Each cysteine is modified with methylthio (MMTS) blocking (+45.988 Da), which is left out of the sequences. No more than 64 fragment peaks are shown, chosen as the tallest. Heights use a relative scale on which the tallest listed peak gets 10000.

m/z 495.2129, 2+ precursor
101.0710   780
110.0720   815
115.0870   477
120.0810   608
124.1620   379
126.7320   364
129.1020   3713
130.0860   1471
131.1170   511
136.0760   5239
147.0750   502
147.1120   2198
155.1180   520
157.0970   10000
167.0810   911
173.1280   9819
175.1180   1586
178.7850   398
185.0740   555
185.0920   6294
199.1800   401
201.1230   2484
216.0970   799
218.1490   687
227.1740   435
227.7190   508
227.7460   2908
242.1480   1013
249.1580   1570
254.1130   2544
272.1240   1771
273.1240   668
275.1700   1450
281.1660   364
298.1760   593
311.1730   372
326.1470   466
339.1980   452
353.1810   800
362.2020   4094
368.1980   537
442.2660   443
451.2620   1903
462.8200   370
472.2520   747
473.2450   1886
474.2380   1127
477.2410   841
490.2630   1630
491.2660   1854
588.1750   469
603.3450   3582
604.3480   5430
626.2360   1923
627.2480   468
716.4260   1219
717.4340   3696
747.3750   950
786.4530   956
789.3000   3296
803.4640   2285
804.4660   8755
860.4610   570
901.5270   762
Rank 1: SIYCSSQR - high, 95%
Mods: only the fixed ones; Molecular formula: C39H64N12O14S2; Precursor mass error: +0.6 ppm; Share of listed intensity explained: 22%; Backbone bonds with an ion: 4 of 7; From protein: Protein PRRC2B (PRRC2B, Q5JSZ5); Organism: Homo sapiens; Neutral mass: 988.411 Da
Ions assigned:
  175.1180 y1 +R
  477.2410 y4 +SSQ
  626.2360 y5 +C
  789.3000 y6 +Y
  201.1230 b2 +SI
  173.1280 a2
  101.0710 imm Q
  136.0760 imm Y

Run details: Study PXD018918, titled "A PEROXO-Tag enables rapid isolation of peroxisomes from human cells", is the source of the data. Source species: Homo sapiens. Sample conditions: strain: HEK293T; material: whole-cell lysate; extract: none (whole-cell digest); pool: Control-PEROXO and HA-PEROXO cells combined, high pH fractionated. The protease used was trypsin. The experiment used Q Exactive HF-X as its mass spectrometer.